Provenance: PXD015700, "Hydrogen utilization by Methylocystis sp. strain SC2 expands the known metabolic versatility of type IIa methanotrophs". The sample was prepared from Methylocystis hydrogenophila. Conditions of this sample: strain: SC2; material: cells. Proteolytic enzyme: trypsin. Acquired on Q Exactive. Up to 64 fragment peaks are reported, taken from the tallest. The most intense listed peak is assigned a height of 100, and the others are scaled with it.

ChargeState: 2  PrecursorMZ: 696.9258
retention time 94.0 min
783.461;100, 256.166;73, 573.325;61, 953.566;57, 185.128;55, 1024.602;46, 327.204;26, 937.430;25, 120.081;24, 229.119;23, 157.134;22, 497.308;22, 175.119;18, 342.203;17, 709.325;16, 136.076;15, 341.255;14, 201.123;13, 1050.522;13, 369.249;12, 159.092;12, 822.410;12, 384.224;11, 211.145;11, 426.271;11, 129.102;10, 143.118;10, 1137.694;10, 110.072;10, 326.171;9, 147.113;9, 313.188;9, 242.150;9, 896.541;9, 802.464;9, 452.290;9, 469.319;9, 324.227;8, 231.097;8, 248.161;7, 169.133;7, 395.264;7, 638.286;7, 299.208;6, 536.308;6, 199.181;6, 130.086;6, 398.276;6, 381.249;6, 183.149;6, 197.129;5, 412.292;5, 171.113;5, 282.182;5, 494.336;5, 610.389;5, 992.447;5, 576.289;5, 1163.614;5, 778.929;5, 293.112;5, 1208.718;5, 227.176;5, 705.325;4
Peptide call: LAALAGLPLPVETK (99%)
Modifications: none
Molecular formula: C65H113N15O18
Theoretical neutral mass: 1391.8388 Da
Precursor error: -1.3 ppm
Matched intensity: 70%
Cleavages seen: 9 of 13
Protein match: DNA primase (dnaG, A0A3G8M0K9)
Position in protein: 87-100
Fragment annotation: 783.461: y7+; 256.166: b3+; 573.325: y5+; 953.566: y9+; 185.128: b2+; 1024.602: y10+; 327.204: int. AALA; 229.119: int. VE; 157.134: a2+; 497.308: b6+; 341.255: a4+; 201.123: int. VE-CO; 369.249: b4+; 211.145: int. LP; 129.102: y1-H2O+; 143.118: int. GL-CO; 1137.694: y11+; 326.171: int. PVE; 147.113: y1+; 313.188: int. ALAG; 242.150: int. LAG; 896.541: y8+; 324.227: int. LPL; 231.097: int. ET; 248.161: y2+; 169.133: int. PV-CO; 536.308: int. PLPVE; 130.086: y1-NH3+; 381.249: int. GLPL; 183.149: int. LP-CO; 197.129: int. PV; 171.113: int. GL; 610.389: b7+; 1208.718: y12+